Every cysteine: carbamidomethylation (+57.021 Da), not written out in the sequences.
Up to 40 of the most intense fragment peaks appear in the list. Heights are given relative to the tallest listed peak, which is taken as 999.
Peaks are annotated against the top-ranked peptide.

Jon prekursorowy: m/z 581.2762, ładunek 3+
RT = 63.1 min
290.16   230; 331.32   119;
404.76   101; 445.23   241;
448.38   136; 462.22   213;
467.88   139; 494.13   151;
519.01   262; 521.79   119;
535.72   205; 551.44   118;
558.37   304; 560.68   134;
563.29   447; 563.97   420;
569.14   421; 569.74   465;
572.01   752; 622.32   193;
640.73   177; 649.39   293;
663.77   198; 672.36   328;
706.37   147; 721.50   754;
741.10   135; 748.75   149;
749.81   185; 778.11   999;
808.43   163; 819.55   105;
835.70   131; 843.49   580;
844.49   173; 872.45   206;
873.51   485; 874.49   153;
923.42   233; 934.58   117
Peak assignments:
- y(3), 331.32
- y(4), 445.23
- y(5), 558.37
- y(6), 672.36
- y(7), 819.55
- y(8), 934.58
- y(8)^2, 467.88
- y(10)^2, 560.68
- b(6), 622.32
- b(8), 808.43
- b(8)^2, 404.76
- b(9), 923.42
- b(10)^2, 535.72
- b(12)^2, 649.39
- b(13)^2, 706.37
- b(14)^2, 749.81
- b(14)-H2O^2, 741.10
- b(9)^2 or b(4)-H2O, 462.22
Call: NIHDAAGEDFNINSPK (prob. 99%)
Monoisotopic mass: 1740.8067 Da
Explained intensity: 31%
Protein: DNA polymerase I (polA, A0A0H3K8Y7)
Organism: Staphylococcus aureus

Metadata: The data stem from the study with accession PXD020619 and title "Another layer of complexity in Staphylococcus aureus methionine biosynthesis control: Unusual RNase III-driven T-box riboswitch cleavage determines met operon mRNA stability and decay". The analysed material came from Staphylococcus aureus subsp. aureus str. Newman. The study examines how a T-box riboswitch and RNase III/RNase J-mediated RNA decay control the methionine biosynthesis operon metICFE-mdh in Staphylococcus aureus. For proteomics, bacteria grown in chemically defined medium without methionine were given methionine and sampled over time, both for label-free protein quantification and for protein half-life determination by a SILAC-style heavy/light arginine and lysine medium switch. Protein cleavage by trypsin. Fragmented by CID. Expect fragment mass errors of up to 0.5 m/z.